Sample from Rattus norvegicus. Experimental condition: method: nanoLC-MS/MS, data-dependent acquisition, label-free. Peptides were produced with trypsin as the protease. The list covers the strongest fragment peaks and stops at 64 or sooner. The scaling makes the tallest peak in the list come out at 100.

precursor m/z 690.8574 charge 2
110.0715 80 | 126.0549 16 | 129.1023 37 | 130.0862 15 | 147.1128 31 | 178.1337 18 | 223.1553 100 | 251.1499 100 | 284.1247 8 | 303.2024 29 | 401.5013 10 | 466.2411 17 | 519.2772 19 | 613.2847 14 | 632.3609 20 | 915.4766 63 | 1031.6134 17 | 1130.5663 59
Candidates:
1) HLSQPADITDGVK 0.99
Molecular formula: C59H97N17O21 | Precursor error: -3.1 ppm | Matched intensity: 91% | Cleavages seen: 6 of 12 | Observed mass: 1379.700 Da | Stretches of unproven order: H1-L2, S3-Q4, P5-D7, T9-D10, G11-V12
Annotation:
mz,ion
110.0715,Imm-H
129.1023,y1-18
130.0862,y1-17
147.1128,y1
223.1553,a2
251.1499,b2
284.1247,internal PAD
303.2024,y3
466.2411,b4
519.2772,y5
613.2847,internal PADITD
632.3609,y6
915.4766,y9
1130.5663,y11